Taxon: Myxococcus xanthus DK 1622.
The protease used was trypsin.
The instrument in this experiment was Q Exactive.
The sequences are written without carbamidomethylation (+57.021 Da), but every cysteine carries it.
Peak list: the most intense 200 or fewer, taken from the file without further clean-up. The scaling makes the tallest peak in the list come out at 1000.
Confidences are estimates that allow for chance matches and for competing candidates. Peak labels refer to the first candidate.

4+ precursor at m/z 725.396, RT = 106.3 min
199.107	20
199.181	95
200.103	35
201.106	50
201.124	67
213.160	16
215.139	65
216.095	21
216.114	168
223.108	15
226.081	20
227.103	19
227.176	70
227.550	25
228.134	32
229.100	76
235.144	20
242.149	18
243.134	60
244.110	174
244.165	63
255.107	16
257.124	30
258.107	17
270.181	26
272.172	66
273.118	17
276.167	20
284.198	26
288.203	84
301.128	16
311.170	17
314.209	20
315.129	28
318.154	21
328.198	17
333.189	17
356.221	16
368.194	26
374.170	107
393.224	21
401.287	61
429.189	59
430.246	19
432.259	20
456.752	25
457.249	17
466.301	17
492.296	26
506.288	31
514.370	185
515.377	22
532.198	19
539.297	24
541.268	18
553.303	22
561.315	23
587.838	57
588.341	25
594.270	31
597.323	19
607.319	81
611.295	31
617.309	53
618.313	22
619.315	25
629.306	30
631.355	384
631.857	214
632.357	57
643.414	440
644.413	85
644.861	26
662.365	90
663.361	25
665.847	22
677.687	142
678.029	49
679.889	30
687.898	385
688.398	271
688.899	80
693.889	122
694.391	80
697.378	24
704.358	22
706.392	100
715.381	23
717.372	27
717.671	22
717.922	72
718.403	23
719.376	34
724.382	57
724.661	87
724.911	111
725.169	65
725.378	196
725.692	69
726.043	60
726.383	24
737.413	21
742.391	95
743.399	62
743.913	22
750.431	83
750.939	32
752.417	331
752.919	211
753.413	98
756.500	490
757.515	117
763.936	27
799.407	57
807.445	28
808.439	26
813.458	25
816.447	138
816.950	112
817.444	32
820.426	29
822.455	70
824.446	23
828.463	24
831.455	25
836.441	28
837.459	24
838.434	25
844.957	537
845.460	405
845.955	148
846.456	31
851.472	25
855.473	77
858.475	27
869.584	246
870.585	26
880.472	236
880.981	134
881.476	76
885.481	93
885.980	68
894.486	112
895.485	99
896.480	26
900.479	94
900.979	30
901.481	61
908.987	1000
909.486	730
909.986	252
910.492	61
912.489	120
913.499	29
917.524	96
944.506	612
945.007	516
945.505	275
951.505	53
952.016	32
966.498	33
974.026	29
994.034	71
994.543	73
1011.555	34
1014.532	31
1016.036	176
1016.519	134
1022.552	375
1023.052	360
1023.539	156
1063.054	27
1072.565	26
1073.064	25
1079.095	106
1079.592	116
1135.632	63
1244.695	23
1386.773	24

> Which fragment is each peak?
333.189: y3 +TGR, 432.259: y4 +V, 917.524: y8, 587.838: y10++ +TR, 631.355: y11++ +S, 687.898: y12++ +I, 752.417: y13++ +E, 816.447: y14++ +Q, 844.957: y15++ +G, 880.472: y16++ +A, 908.987: y17++ +G, 944.506: y18++ +A, 994.034: y19++ +V, 1022.552: y20++ +G, 1079.095: y21++ +I, 1135.632: y22++ +I, 244.110: b2 +GW, 301.128: b3 +G, 429.189: b4 +Q, 629.306: b6 +SI, 742.391: b7 +I, 855.473: b8 +I, 912.489: b9 +G, 1011.555: b10 +V, 328.198: y6-H2O++, 807.445: y14-H2O++, 836.441: y15-NH3++, 611.295: b6-H2O, 837.459: b8-H2O, 894.486: b9-H2O, 216.114: a2, 199.181: II-CO internal, 200.103: AGA internal, 201.124: SI internal, 213.160: LV internal, 215.139: EI-CO internal, 227.176: II internal, 228.134: GVA internal, 242.149: QL internal, 243.134: EI internal, 255.107: GQS-H2O internal, 257.124: AGQ internal, 258.107: QE internal, 270.181: IGV internal, 273.118: GQS internal, 284.198: IIG internal, 314.209: SII internal, 315.129: GQE internal, 588.341: y10++ M+1, 631.857: y11++ M+1, 632.357: y11++ M+2, 688.398: y12++ M+1, 688.899: y12++ M+2, 743.399: b7 M+1, 752.919: y13++ M+1, 816.950: y14++ M+1, 845.460: y15++ M+1, 845.955: y15++ M+2, 846.456: y15++ M+3, 880.981: y16++ M+1, 881.476: y16++ M+2, 895.485: b9-H2O M+1, 909.486: y17++ M+1, 909.986: y17++ M+2, 910.492: y17++ M+3, 913.499: b9 M+1, 945.007: y18++ M+1, 945.505: y18++ M+2, 994.543: y19++ M+1, 1023.052: y20++ M+1, 1079.592: y21++ M+1

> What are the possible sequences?
1. GWGQSIIIGVAGAGQEISTRPFQLVTGR (99%)

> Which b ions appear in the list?
b2, b3, b4, b6, b7, b8, b9 and b10.

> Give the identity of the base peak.
m/z: 908.987 | Ion: y17++ | Description: the last 17 residues (GAGQEISTRPFQLVTGR), charge 2+